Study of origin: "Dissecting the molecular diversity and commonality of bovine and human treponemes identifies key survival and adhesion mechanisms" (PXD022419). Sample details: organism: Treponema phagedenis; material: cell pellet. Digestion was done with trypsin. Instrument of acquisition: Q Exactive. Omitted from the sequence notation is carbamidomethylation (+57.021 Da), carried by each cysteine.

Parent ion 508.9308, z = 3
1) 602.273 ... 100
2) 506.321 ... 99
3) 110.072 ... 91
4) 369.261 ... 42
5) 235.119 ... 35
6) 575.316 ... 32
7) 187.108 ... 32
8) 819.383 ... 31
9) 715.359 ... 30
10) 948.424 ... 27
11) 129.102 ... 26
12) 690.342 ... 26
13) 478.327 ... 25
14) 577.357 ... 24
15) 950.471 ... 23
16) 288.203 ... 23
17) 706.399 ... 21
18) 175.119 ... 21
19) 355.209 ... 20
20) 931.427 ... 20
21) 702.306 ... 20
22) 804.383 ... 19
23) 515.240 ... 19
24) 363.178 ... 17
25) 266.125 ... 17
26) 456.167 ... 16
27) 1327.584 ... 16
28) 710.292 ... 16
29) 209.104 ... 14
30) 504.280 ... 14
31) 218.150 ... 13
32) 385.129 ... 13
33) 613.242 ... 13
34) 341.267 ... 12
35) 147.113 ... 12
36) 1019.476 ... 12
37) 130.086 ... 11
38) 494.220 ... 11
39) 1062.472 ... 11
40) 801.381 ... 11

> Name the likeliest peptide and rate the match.
RIVHAEEDASEIR, confident

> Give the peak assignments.
mz,ion
110.072,Imm-H
175.119,y1
209.104,int HA
288.203,y2
341.267,a3
369.261,b3
478.327,a4
504.280,y4
506.321,b4
575.316,y5
577.357,b5
690.342,y6
706.399,b6
801.381,y7-H2O
819.383,y7
948.424,y8
950.471,b8